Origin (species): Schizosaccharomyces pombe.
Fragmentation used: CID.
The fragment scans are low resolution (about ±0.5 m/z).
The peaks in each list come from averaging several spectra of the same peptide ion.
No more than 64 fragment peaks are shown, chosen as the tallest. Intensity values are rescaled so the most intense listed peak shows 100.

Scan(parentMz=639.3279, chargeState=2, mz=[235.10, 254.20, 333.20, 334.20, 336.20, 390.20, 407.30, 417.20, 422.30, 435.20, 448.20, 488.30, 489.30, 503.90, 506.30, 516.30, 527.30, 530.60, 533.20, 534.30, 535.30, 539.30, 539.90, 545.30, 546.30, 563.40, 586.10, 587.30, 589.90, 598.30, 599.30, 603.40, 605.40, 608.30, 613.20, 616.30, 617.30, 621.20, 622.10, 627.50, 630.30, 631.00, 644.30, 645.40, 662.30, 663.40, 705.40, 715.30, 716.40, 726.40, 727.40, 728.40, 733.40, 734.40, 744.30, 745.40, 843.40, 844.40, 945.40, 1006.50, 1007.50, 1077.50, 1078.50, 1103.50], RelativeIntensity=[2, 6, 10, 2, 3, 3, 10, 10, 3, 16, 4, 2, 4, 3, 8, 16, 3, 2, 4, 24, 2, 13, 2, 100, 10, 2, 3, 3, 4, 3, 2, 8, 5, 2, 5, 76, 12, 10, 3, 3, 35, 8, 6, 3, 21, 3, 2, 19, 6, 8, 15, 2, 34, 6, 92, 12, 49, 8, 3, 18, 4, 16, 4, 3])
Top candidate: VTAYVQAPDGTR
P(correct): 0.99
Chemical formula: C55H88N16O19
Backbone bonds with an ion: 10 of 11
Protein: Plasma membrane ATPase 1 (pma1, P09627)
Taxon: Schizosaccharomyces pombe
Order taken from the database: G10-T11
Fragment annotation: y3 = 333.20 | y4 = 448.20 | y5 = 545.30 | y6 = 616.30 | y7 = 744.30 | y8 = 843.40 | y8^2 = 422.30 | y9 = 1006.50 | y9^2 = 503.90 | y10 = 1077.50 | y10^2 = 539.30 | y11^2 = 589.90 | b4 = 435.20 | b5 = 534.30 | b6 = 662.30 | b7 = 733.40 | b9 = 945.40 | b11 = 1103.50 | y5-H2O = 527.30 | y6-H2O = 598.30 | y7-H2O = 726.40 | y7-NH3 = 727.40 | b3-H2O = 254.20 | b4-H2O = 417.20 | b5-H2O = 516.30 | b6-H2O = 644.30 | b7-H2O = 715.30 | a4 = 407.30 | a5 = 506.30 | a7 = 705.40 | precursor-H2O^2 = 630.30 | b5 iso1 = 535.30 | y5 iso1 = 546.30 | y6 iso1 = 617.30 | b6 iso1 = 663.40 | y7-NH3 iso1 = 728.40 | b7 iso1 = 734.40 | y7 iso1 = 745.40 | y8 iso1 = 844.40 | y9 iso1 = 1007.50 | y10 iso1 = 1078.50